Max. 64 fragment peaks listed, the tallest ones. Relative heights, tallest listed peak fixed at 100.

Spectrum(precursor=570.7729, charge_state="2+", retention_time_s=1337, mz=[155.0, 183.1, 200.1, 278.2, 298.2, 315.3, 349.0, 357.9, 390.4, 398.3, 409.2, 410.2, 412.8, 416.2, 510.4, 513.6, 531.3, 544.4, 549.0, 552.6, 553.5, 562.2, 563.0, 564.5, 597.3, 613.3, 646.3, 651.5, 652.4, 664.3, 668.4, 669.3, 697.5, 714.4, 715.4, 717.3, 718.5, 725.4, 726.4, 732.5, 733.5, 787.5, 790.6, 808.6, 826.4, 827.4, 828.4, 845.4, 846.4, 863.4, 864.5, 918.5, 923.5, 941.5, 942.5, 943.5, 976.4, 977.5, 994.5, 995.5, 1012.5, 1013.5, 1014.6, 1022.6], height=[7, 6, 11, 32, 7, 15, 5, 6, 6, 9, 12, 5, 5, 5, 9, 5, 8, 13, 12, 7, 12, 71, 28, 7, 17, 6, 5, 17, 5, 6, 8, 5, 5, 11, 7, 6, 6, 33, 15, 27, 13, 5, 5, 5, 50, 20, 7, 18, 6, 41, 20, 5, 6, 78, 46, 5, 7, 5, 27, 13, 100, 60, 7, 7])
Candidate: KADTGASTMMK
Estimated confidence: 0.99
Elemental formula: C45H81N13O17S2 | Precursor mass error: -0.2 ppm | Explained intensity: 77% | Bonds covered: 10 of 10 | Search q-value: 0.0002 | Neutral mass: 1139.531 Da | Residues the ladder does not order: none
Fragment assignments:
| m/z | ion |
|---|---|
| 183.1 | b2-NH3 |
| 200.1 | b2 |
| 278.2 | y2 |
| 298.2 | b3-NH3 |
| 315.3 | b3 |
| 398.3 | b4-H2O |
| 409.2 | y3 |
| 410.2 | y3 isotope |
| 416.2 | b4 |
| 510.4 | y4 |
| 544.4 | b6 |
| 562.2 | prec-H2O(2+) |
| 597.3 | y5 |
| 613.3 | b7-H2O |
| 668.4 | y6 |
| 714.4 | b8-H2O |
| 725.4 | y7 |
| 726.4 | y7 isotope |
| 732.5 | b8 |
| 733.5 | b8 isotope |
| 826.4 | y8 |
| 827.4 | y8 isotope |
| 845.4 | b9-H2O |
| 863.4 | b9 |
| 864.5 | b9 isotope |
| 923.5 | y9-H2O |
| 941.5 | y9 |
| 942.5 | y9 isotope |
| 976.4 | b10-H2O |
| 994.5 | b10 |
| 1012.5 | y10 |
| 1013.5 | y10 isotope |

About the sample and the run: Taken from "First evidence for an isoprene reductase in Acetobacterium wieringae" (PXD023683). Conditions of this sample: organism: enrichment culture (Acetobacterium wieringae and Comamonas sp.); material: cells; medium: H2/bicarbonate minimal medium; treatment: no isoprene; time: 10 days. Peptides were generated by digestion with trypsin. Spectra from Orbitrap Fusion Lumos, fragmentation method HCD. MS2 resolution: low (0.5 m/z tolerance).